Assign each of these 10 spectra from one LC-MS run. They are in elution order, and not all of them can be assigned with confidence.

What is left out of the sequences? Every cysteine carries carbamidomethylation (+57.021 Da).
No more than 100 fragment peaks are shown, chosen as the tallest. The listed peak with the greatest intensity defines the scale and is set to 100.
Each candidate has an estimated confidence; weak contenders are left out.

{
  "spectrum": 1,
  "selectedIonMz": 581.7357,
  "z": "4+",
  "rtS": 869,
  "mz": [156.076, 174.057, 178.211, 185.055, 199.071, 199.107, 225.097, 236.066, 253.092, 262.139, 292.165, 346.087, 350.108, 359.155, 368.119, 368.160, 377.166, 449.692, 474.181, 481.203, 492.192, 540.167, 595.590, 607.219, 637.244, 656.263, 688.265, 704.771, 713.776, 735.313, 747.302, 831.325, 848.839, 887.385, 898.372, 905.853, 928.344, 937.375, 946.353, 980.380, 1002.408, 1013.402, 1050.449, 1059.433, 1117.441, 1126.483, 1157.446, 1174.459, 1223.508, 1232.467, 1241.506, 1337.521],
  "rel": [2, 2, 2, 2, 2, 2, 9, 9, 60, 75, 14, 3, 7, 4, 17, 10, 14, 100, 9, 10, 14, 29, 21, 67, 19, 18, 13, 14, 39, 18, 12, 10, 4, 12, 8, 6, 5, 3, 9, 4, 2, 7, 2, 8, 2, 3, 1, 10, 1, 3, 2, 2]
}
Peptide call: none found
Observed mass: 2322.914 Da

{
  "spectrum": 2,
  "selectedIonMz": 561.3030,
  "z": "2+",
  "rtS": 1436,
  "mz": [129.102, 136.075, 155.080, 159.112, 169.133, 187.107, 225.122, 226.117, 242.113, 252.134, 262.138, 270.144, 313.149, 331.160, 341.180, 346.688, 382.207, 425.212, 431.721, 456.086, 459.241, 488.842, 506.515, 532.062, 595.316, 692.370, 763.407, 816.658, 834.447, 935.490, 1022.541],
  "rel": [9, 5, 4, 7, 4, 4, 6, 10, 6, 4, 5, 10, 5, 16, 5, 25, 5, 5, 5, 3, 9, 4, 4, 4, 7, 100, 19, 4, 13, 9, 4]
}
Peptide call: unassigned
Observed mass: 1120.591 Da

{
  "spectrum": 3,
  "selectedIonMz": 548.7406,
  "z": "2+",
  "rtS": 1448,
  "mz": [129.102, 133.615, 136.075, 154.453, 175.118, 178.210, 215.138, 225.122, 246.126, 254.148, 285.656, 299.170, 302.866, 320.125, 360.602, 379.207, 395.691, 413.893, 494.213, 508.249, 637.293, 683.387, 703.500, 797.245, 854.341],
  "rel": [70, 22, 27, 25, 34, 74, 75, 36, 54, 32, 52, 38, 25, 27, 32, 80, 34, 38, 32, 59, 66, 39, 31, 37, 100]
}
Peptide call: not identified
Observed mass: 1095.467 Da

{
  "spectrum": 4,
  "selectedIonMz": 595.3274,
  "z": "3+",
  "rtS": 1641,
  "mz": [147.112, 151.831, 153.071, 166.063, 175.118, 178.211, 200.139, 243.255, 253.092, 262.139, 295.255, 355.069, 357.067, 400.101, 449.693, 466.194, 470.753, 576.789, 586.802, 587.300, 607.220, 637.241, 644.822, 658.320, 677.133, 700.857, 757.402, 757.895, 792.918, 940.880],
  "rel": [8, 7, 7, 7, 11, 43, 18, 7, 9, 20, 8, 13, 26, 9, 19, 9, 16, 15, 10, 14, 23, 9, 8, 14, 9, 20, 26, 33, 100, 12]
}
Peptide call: AKALLDQEGRDDLALR
Confidence: probable, 90%
Lower-ranked matches: nothing close
Elemental formula: C75H130N24O26
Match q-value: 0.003
Protein's organism: Mycolicibacterium smegmatis
Observed mass: 1782.960 Da
Identified fragments: 175.118: y_1 | 200.139: b_2 | 586.802: y_10(2+) | 587.300: y_10(2+)+i | 700.857: y_12(2+) | 757.402: y_13(2+) | 792.918: y_14(2+)

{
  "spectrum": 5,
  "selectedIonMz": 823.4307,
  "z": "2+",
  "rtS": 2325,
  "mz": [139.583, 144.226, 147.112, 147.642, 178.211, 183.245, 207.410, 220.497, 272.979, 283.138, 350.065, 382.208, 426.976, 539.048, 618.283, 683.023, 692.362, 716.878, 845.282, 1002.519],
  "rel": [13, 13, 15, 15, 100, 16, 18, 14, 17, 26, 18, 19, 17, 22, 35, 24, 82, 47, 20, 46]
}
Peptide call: VYPGQVTALVGDNGAGK
Confidence: probable, 90%
Lower-ranked matches: nothing close
Elemental formula: C72H116N20O24
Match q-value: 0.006
Protein's organism: Mycolicibacterium smegmatis
Observed mass: 1644.847 Da
Identified fragments: 147.112: y_1 | 283.138: int PGQ | 382.208: int PGQV | 618.283: y_7 | 692.362: y_15(2+) | 1002.519: y_11

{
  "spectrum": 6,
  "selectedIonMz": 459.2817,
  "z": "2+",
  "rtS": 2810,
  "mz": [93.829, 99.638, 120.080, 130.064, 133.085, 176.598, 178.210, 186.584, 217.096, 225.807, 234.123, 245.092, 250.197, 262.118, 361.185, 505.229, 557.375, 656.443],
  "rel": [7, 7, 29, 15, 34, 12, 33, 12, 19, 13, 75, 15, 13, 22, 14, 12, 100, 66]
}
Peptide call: NFVGLLVR
Confidence: uncertain, 45%
Lower-ranked matches: nothing close
Observed mass: 916.549 Da
Identified fragments: 120.080: imm. F | 234.123: a_2 | 245.092: b_2-NH3 | 262.118: b_2 | 361.185: b_3 | 557.375: y_5 | 656.443: y_6

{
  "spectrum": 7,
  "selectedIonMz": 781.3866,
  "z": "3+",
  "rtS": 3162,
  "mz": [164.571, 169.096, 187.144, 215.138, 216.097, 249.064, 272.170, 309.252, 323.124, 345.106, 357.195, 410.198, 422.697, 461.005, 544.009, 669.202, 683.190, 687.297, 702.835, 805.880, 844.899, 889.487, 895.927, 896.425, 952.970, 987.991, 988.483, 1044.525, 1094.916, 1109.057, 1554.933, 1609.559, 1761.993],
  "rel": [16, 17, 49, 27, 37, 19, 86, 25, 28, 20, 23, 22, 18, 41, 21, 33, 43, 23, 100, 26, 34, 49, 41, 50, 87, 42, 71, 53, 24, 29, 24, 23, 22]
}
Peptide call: TLVVDFGPADGGHYLLGENDPR
Confidence: uncertain, 60%
Lower-ranked matches: nothing close
Observed mass: 2341.138 Da
Identified fragments: 187.144: a_2 | 215.138: b_2 | 272.170: y_2 | 687.297: y_6 | 805.880: y_15(2+)

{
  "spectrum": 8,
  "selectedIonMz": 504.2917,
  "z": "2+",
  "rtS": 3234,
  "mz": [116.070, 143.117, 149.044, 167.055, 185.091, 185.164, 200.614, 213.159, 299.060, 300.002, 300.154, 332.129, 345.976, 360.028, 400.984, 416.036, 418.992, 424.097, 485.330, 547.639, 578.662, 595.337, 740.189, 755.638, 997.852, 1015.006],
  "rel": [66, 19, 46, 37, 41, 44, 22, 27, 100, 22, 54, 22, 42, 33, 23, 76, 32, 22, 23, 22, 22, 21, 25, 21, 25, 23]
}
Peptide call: LVAVDPLPSP
Confidence: favoured, 75%
Lower-ranked matches: nothing close
Observed mass: 1006.569 Da
Identified fragments: 116.070: y_1 | 185.091: y_2-H2O | 185.164: a_2 | 213.159: b_2 | 300.154: y_3 | 595.337: b_6

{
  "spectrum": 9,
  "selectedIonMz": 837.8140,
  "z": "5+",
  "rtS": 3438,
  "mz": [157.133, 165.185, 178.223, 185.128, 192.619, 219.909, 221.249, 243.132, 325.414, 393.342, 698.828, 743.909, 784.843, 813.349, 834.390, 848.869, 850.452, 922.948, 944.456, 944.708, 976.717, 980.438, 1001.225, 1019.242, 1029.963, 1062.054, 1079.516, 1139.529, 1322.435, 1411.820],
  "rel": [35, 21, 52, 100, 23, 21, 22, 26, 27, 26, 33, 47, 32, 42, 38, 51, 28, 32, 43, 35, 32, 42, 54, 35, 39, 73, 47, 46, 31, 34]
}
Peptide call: IAVEDDPDSPHLLADKIQAVVYVAGAENDASFTEDDAKR
Confidence: uncertain, 60%
Lower-ranked matches: nothing close
Observed mass: 4184.034 Da
Identified fragments: 157.133: a_2 | 185.128: b_2 | 784.843: y_14(2+) | 813.349: y_15(2+) | 834.390: y_7 | 848.869: y_16(2+) | 1139.529: y_10

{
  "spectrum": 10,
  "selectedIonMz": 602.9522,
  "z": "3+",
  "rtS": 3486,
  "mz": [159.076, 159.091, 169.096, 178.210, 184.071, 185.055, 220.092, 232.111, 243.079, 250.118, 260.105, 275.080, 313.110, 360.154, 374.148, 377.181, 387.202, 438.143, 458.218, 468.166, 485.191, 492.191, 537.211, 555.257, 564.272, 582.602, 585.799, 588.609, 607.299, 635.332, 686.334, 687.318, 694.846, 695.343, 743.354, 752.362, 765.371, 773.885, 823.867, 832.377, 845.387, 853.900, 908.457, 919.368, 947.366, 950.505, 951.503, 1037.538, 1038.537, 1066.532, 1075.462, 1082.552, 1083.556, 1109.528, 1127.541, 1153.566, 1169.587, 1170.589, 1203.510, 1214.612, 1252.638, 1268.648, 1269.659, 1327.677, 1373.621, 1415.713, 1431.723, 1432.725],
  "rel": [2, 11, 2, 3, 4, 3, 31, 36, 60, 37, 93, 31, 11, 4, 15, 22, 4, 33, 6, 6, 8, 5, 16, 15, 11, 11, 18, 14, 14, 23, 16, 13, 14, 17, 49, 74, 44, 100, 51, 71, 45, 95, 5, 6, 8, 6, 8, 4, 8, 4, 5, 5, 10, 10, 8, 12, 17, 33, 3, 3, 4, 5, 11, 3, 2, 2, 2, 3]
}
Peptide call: no peptide assigned
Observed mass: 1805.835 Da

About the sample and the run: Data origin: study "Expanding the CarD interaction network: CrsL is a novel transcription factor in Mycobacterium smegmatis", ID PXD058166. The sample originates from Mycolicibacterium smegmatis. FLAG pull-downs were used to find interaction partners of the essential transcription factor CarD and of ApeB in Mycobacterium smegmatis. Eluates from CarD-FLAG, ApeB-FLAG and untagged wild-type strains were analysed at exponential and stationary growth phase, one run each. Conditions of this sample: material: cells; genotype: wild type (untagged); time: stationary phase (24 h); medium: Middlebrook 7H9 with 0.2% glycerol and 0.05% Tween 80; extract: anti-FLAG immunoprecipitation eluate. Enzyme: trypsin. Instrument = Orbitrap Fusion Lumos; fragmentation = HCD.